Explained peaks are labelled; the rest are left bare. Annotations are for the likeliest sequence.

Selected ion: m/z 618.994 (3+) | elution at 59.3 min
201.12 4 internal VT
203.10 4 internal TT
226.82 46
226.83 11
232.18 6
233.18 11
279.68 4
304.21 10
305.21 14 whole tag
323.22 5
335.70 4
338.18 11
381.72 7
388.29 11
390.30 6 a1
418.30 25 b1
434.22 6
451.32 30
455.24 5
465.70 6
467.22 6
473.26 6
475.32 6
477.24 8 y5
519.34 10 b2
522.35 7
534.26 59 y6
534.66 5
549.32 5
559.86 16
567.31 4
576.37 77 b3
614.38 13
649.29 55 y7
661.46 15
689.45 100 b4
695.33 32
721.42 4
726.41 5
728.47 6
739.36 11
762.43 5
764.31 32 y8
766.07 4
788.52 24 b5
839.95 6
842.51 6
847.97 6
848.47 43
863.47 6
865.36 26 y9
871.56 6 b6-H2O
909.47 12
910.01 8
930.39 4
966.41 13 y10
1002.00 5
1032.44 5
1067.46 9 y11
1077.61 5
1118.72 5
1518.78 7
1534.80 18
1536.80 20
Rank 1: [TMTpro]-LTGIVTTTDN[Deamidated]GGSTGR
Match probability: 0.99
Elemental formula: C70[13C]7H132N20[15N]2O30; Share of listed intensity explained: 50%; Bonds covered: 11 of 15; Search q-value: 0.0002; Neutral mass: 1853.960 Da; Order not fixed by the main ion series: G12-R16

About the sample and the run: Proteins were subjected to digestion with trypsin. Acquisition instrument: Orbitrap Fusion Lumos.